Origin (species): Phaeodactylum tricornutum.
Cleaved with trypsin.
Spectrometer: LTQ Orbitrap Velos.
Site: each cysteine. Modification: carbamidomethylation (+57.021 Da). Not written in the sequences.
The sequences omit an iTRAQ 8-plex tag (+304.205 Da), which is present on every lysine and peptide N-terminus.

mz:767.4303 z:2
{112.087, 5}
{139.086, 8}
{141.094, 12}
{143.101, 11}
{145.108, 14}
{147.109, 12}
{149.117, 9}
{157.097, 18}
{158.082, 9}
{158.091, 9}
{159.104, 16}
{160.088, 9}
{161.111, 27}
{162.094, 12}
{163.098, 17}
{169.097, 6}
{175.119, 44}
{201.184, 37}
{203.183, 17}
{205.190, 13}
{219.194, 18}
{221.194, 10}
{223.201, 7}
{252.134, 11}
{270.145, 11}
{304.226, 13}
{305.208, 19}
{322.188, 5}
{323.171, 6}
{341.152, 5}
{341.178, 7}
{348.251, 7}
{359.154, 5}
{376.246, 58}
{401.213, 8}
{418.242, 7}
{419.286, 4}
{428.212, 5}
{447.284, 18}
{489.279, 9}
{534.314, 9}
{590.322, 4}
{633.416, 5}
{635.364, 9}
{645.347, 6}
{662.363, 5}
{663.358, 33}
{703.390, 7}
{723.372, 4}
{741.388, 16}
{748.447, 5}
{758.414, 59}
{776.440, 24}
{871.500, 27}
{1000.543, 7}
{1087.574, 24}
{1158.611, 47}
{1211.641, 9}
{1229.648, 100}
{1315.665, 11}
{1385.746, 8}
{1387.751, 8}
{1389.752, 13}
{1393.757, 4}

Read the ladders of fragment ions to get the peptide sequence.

The precursor's neutral mass is 1532.846 Da, given m/z 767.4303 and charge 2+.

The y ladder begins at 19.018 (water plus a proton) and is read from the C-terminus:
y1 175.119: +156.101 = R
y ion 418.242: +243.123 = a gap that could be R + S
y ion 489.279: +71.037 = A
y ion 590.322: +101.043 = T
y ion 758.414: +168.092 = a gap that could be A + P
y ion 871.500: +113.086 = L/I
y ion 1000.543: +129.043 = E
y ion 1087.574: +87.031 = S
y ion 1158.611: +71.037 = A
Subtracting the last y ion from MH+: 375.24 = A with the terminal +304.21

From a start of one proton (1.007), the b ions read from the N-terminal end:
b1 376.246: +375.239 = A with the terminal +304.21
b2 447.284: +71.038 = A
b3 534.314: +87.030 = S
b4 663.358: +129.044 = E
b5 776.440: +113.082 = L/I

Putting the steps together: AASEL{168.092}TA{243.123}R. This is not a full sequence. Mass does not tell L from I, so L stands for either.

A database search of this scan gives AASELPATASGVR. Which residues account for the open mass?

PA weighs 168.090, for the gap of 168.092.
SGV weighs 243.122, for the gap of 243.123.
Whole peptide: calculated 1532.847 Da, measured 1532.846.

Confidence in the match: confident
Labelled peaks: 112.087 immonium R-NH3, 157.097 int(GV), 158.091 y1-NH3, 169.097 int(PA), 175.119 y1, 252.134 int(PAT-H2O), 270.145 int(PAT), 348.251 a1, 376.246 b1, 401.213 y4-NH3, 418.242 y4, 419.286 a2, 428.212 int(PATAS), 447.284 b2, 489.279 y5, 534.314 b3, 590.322 y6, 635.364 a4, 645.347 b4-H2O, 663.358 b4, 741.388 y8-NH3, 748.447 a5, 758.414 y8, 776.440 b5, 871.500 y9, 1000.543 y10, 1087.574 y11, 1158.611 y12